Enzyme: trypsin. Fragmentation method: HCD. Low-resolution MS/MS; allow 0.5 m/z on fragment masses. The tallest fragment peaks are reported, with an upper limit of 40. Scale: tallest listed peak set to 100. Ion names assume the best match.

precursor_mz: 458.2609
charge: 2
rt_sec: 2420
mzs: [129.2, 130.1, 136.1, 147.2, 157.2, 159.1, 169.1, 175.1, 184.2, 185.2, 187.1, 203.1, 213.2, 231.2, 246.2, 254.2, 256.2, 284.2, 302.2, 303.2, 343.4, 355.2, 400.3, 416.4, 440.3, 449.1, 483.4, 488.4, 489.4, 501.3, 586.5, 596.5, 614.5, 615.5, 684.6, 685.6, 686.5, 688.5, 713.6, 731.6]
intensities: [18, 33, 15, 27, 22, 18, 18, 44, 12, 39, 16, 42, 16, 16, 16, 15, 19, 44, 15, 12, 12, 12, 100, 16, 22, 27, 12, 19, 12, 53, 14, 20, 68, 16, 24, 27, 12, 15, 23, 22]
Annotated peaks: 129.2 y1-H2O, 130.1 y1-NH3, 147.2 y1, 175.1 a2, 185.2 b2-H2O, 203.1 b2, 246.2 y2, 284.2 b3-H2O, 302.2 b3, 303.2 y3, 400.3 y4, 483.4 y5-H2O, 501.3 y5, 614.5 y6, 615.5 y6 iso1, 713.6 y7
Likeliest peptide: DSVLTPGVK
How sure: 99%
Mods: none | Intensity explained: 57% | Bonds covered: 7 of 8 | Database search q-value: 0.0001 | Protein: Transketolase (DR_2256, Q9RS71) | Protein positions: 603-611 | Protein's organism: Deinococcus radiodurans | Neutral mass: 914.507 Da | Order not fixed by the main ion series: D1-S2